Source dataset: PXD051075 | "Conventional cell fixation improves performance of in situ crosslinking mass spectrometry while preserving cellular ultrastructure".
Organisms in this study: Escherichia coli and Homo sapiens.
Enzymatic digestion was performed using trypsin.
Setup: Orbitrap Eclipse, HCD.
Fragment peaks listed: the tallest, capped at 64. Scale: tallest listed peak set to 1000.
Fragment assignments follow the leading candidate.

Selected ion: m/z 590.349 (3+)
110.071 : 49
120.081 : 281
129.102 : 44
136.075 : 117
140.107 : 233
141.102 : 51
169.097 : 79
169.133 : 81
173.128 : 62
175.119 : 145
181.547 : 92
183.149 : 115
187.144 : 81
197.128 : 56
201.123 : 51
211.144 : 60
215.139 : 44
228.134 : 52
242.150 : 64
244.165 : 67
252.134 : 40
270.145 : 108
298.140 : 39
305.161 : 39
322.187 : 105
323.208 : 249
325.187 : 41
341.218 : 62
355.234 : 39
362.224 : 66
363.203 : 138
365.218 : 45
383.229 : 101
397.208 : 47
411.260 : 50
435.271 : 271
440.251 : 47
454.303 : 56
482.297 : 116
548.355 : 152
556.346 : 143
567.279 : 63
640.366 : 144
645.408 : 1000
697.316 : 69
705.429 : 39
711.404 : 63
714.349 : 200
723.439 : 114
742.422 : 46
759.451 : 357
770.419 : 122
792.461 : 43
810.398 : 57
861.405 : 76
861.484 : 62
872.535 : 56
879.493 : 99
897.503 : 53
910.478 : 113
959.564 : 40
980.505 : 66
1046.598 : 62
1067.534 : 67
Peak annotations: 645.408 y5, 759.451 y6, 120.081 immonium F, 435.271 y3, 323.208 y5 2+, 548.355 y4, 175.119 y1, 482.297 b5, 183.149 int PI-CO, 723.439 b7, 270.145 b3, 322.187 y2, 383.229 b4, 879.493 b9-H2O, 187.144 int TI-CO, 169.097 b2, 362.224 b7 2+, 242.150 a3, 1046.598 y9, 341.218 int VGK(+56.03), 173.128 int SL-CO, 211.144 int PI, 872.535 y7, 454.303 a5, 197.128 int TI-H2O, 897.503 b9, 228.134 int LN, 201.123 int SL, 141.102 a2, 411.260 int PTIV, 440.251 b9-H2O 2+, 742.422 y6-NH3, 365.218 b4-H2O, 215.139 int TI, 792.461 b8-H2O, 325.187 int LNP, 959.564 y8, 252.134 b3-H2O, 705.429 b7-H2O, 305.161 y2-NH3, 355.234 a4
Likeliest peptide: APTIVGK(+56.03)SSLNPILFR
ID confidence: strong, 90%
Modifications: propionylation on K7
Elemental formula: C82H137N21O22
Calculated mass: 1768.0247 Da
Protein: Dolichyl-diphosphooligosaccharide--protein glycosyltransferase 48 kDa subunit (DDOST, P39656)
Protein positions: 183-198
Precursor neutral mass: 1768.025 Da